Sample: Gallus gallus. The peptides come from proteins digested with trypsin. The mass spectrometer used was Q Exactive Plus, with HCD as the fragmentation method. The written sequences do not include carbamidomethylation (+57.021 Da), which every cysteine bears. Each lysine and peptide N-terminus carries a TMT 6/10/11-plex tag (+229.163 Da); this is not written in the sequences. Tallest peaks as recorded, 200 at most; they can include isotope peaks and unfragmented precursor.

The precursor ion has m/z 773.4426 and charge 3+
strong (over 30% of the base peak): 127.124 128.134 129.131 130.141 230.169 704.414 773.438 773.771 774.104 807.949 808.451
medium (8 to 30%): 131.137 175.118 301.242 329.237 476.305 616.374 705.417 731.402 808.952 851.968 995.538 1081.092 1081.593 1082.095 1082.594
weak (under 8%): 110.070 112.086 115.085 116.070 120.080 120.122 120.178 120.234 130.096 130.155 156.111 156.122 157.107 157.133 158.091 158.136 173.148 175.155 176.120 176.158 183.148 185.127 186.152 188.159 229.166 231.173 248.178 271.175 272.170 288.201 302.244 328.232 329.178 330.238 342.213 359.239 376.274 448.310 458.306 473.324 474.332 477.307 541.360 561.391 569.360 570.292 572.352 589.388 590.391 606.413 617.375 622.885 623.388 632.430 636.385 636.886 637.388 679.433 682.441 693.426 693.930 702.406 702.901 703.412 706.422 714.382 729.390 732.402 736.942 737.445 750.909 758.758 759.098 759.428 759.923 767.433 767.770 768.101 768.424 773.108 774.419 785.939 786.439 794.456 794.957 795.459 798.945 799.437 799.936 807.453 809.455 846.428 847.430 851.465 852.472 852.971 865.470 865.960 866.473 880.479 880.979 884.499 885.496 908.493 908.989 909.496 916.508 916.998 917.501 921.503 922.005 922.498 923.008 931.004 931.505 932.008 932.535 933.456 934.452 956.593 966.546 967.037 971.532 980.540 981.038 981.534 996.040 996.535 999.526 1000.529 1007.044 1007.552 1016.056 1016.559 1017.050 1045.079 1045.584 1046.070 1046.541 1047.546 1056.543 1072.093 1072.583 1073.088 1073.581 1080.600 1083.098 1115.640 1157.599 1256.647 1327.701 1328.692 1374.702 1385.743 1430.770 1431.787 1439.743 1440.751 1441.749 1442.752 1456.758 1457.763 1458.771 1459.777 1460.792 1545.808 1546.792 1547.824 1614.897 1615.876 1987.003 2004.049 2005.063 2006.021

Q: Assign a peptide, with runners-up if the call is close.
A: VFLDPNKLSDDGTVALR
Posterior probability: 0.99

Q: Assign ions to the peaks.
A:
112.086,imm. R-NH3
120.080,imm. F
127.124,tag reporter
128.134,tag reporter
129.131,tag reporter
130.141,tag reporter
131.137,tag reporter
157.107,y1-H2O
157.133,internal AL-CO
158.091,y1-NH3
175.118,y1
176.120,y1 iso1
185.127,internal AL
230.169,intact tag
231.173,intact tag iso1
271.175,y2-NH3
288.201,y2
301.242,a1
302.244,a1 iso1
329.178,internal GTVA
329.237,b1
330.238,b1 iso1
342.213,y3-NH3
359.239,y3
448.310,a2
458.306,y4
476.305,b2
477.307,b2 iso1
561.391,a3
569.360,internal PNK
589.388,b3
590.391,b3 iso1
616.374,y6
617.375,y6 iso1
636.886,b7^2
637.388,b7^2 iso1
682.441,internal PNKL
693.426,b8^2
693.930,b8^2 iso1
702.406,y11^2
704.414,b4
705.417,b4 iso1
706.422,b4 iso2
731.402,y7
732.402,y7 iso1
736.942,b9^2
737.445,b9^2 iso1
750.909,y12-NH3^2
759.428,y12^2
767.433,p-H2O^3
767.770,p-H2O^3 iso1
768.101,p-H2O^3 iso2
773.438,p^3
773.771,p^3 iso1
774.104,p^3 iso2
785.939,b10-NH3^2
786.439,b10-NH3^2 iso1
794.456,b10^2
794.957,b10^2 iso1
795.459,b10^2 iso2
798.945,y13-H2O^2
799.437,y13-NH3^2
799.936,y13-NH3^2 iso1
807.949,y13^2
808.451,y13^2 iso1
808.952,y13^2 iso2
809.455,y13^2 iso3
846.428,y8
847.430,y8 iso1
851.968,b11^2
852.472,b11^2 iso1
852.971,b11^2 iso2
865.470,y14^2
880.479,b12^2
880.979,b12^2 iso1
884.499,internal PNKLSD
885.496,internal PNKLSD iso1
922.005,y15^2
931.004,b13^2
931.505,b13^2 iso1
932.008,b13^2 iso2
933.456,y9
934.452,y9 iso1
971.532,b14-H2O^2
980.540,b14^2
981.038,b14^2 iso1
981.534,b14^2 iso2
995.538,y16^2
996.040,y16^2 iso1
996.535,y16^2 iso2
1007.044,b15-H2O^2
1007.552,b15-H2O^2 iso1
1016.056,b15^2
1016.559,b15^2 iso1
1046.541,y10
1047.546,y10 iso1
1614.897,y13

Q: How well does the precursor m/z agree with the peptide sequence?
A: Calculated m/z 773.4422 implies an error of +0.5 ppm.

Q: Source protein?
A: Prolyl endopeptidase (PREP, A0A8V0YJW4), residues 164 to 180; the same sequence is also encoded elsewhere (other genes: 1).